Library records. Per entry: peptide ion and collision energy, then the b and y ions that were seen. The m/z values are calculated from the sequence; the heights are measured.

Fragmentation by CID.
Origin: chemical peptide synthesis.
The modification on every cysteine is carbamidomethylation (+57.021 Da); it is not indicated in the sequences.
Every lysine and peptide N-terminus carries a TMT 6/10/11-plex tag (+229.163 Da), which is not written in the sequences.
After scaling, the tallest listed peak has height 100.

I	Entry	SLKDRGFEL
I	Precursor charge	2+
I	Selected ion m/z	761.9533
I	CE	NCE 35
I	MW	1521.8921
# Peak m/z|norm. int.|annotation
317.202|4|b1
430.286|2|b2
451.789|23|b4++
529.840|19|b5++
547.314|2|y7++
558.351|6|b6++
603.856|8|y8++
621.336|91|y5
631.885|15|b7++
696.406|98|b8++
736.362|7|y6
787.544|7|b3
902.571|100|b4
1093.620|6|y7
1206.704|6|y8
//

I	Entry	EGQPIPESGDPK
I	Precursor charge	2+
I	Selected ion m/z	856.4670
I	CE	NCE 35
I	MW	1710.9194
# Peak m/z|norm. int.|annotation
359.213|2|b1
376.276|3|y1
416.234|1|b2
473.328|83|y2
544.293|11|b3
641.346|2|b4
732.409|2|y5
754.430|20|b5
958.504|14|y7
980.525|4|b7
1067.557|1|b8
1168.641|9|y9
1239.605|100|b10
1353.721|2|y11
//

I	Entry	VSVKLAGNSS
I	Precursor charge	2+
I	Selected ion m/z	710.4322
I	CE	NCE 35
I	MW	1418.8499
# Peak m/z|norm. int.|annotation
329.239|28|b1
416.271|28|b2
435.183|1|y5
493.344|72|b5++
515.339|33|b3
528.863|93|b6++
546.317|2|y9++
548.267|4|y6
557.373|38|b7++
614.395|100|b8++
657.911|75|b9++
872.597|17|b4
905.525|44|y7
985.681|10|b5
1004.594|16|y8
1056.718|9|b6
1091.626|51|y9
1113.740|5|b7
1227.782|2|b8
//

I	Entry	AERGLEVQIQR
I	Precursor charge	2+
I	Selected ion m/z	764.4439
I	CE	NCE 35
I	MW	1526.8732
# Peak m/z|norm. int.|annotation
301.207|9|b1
303.178|4|y2
378.732|1|b5++
416.262|7|y3
430.250|29|b2
443.253|10|b6++
492.787|3|b7++
544.320|37|y4
549.823|57|y9++
556.817|45|b8++
586.351|26|b3
613.359|28|b9++
614.344|9|y10++
643.372|100|b4
677.388|88|b10++
772.431|4|y6
885.499|79|b6
942.537|64|y8
984.568|10|b7
1098.638|13|y9
1112.626|22|b8
1225.710|19|b9
1227.680|3|y10
1353.769|70|b10
//

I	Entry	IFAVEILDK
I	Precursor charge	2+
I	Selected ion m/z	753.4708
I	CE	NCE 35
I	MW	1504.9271
# Peak m/z|norm. int.|annotation
343.254|35|b1
359.239|3|y4++
376.276|100|y1
473.295|1|y6++
490.323|31|b2
491.303|36|y2
561.360|45|b3
604.387|39|y3
660.428|49|b4
717.471|38|y4
789.471|50|b5
846.513|46|y5
902.555|40|b6
945.582|34|y6
1015.639|24|b7
1016.619|37|y7
1130.666|83|b8
1163.687|61|y8
//

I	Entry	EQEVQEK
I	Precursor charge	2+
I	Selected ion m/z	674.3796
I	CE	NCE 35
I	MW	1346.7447
# Peak m/z|norm. int.|annotation
359.213|36|b1
376.276|60|y1
431.248|1|y5++
487.271|35|b2
495.277|2|y6++
505.318|35|y2
616.314|100|b3
633.377|57|y3
715.382|41|b4
732.445|66|y4
843.441|43|b5
861.488|35|y5
972.484|72|b6
989.547|44|y6
//

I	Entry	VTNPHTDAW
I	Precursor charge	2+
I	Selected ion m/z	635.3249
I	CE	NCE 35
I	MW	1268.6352
# Peak m/z|norm. int.|annotation
276.134|2|y2
329.239|1|b1
389.724|10|b5++
430.286|1|b2
440.248|20|b6++
492.209|2|y4
497.761|66|b7++
533.280|100|b8++
544.329|17|b3
641.382|2|b4
726.321|8|y6
778.441|14|b5
879.489|2|b6
941.411|2|y8
//

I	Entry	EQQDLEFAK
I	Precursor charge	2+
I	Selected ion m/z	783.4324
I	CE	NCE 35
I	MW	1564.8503
# Peak m/z|norm. int.|annotation
359.213|16|b1
376.276|26|y1
447.313|14|y2
487.271|12|b2
594.381|40|y3
615.330|13|b3
723.424|22|y4
730.357|100|b4
836.508|77|y5
843.441|16|b5
951.535|17|y6
972.484|38|b6
1079.593|11|y7
1119.552|18|b7
1190.589|26|b8
1207.652|15|y8
//

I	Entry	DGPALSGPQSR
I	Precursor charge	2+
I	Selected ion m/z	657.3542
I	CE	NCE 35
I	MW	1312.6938
# Peak m/z|norm. int.|annotation
262.151|3|y2
345.197|74|b1
402.219|13|b2
456.749|1|y9++
487.262|6|y4
499.271|3|b3
544.284|14|y5
570.308|32|b4
631.316|25|y6
683.393|31|b5
744.400|9|y7
770.425|23|b6
815.437|3|y8
827.446|23|b7
912.490|20|y9
969.511|100|y10
1052.557|10|b9
1139.589|8|b10
//